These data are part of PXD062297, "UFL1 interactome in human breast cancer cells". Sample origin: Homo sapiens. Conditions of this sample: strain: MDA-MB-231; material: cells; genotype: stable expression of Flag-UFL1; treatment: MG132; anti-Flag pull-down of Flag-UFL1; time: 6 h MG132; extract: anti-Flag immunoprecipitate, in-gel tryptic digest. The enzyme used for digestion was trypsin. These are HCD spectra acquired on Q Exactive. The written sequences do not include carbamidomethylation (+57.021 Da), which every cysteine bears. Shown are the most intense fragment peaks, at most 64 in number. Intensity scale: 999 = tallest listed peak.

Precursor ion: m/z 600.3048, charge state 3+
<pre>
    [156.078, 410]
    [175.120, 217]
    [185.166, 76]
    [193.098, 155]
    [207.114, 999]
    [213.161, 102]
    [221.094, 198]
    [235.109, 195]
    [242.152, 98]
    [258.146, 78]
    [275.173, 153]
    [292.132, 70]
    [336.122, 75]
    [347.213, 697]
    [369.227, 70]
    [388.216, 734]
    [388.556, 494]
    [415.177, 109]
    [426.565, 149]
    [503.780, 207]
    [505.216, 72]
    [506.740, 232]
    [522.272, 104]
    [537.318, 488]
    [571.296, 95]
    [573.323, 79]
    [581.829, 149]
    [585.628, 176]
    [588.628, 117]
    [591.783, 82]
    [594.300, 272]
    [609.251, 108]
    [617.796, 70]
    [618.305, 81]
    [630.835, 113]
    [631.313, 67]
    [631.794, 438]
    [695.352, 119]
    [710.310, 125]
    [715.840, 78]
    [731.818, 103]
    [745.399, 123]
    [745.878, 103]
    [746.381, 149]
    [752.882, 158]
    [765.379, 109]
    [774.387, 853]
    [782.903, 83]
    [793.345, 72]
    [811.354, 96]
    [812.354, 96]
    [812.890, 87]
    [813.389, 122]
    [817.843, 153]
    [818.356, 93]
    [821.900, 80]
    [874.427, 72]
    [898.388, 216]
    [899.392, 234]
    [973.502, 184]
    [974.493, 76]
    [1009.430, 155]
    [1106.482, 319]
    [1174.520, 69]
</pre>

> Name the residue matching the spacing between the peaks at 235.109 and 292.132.
The difference is 57.023, which corresponds to glycine (G), residue mass 57.021.

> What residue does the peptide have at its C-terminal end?
Arginine, i.e. R.

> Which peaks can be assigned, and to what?
a2+ 207.114, y14-NH3++ 774.387, y6++ 347.213, y5+ 537.318, b11++ 631.794, b10+ 1106.482, precursor-H2O+++ 594.300, y1+ 175.120, y9++ 503.780, b2+ 235.109, y13-NH3++ iso1 746.381, y10++ 581.829, b15++ iso1 813.389, y12-NH3++ 695.352, y11-NH3++ 630.835, y14+++ 522.272, y13-NH3++ 745.878, y15+++ 571.296, b15++ 812.890, y14++ 782.903, y10-NH3++ 573.323, b13++ 715.840, b7+ 793.345, b3+ 292.132, y3+ 369.227

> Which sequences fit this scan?
1. SFGTEDRPTDRPAPPR (firm)